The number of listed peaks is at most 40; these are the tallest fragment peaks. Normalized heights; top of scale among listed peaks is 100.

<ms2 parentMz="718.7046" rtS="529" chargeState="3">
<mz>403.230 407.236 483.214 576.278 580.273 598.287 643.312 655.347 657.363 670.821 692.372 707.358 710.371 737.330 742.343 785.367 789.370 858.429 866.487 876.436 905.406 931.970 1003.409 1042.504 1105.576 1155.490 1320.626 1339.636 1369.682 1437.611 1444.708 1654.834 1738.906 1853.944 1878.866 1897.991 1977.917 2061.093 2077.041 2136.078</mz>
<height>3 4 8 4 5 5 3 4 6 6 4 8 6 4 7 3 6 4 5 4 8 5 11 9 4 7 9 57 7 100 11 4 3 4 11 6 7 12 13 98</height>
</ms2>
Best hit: QEKNPLPSKETIEQEKQAG
Estimated probability: 60%
Not ruled out: -
Assignments: 403.230 y4, 789.370 y7, 1444.708 y13, 1654.834 y15, 710.371 b6, 876.436 b15(2+), 643.312 y6-NH3, 483.214 b4-NH3, 580.273 b5-NH3, 692.372 b6-H2O, 931.970 b16-NH3(2+), 2061.093 b18-H2O

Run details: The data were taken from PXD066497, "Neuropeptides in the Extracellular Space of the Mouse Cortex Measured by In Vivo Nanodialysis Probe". The sample material stems from Mus musculus. No protease was used to prepare these peptides. Spectra from timsTOF Pro.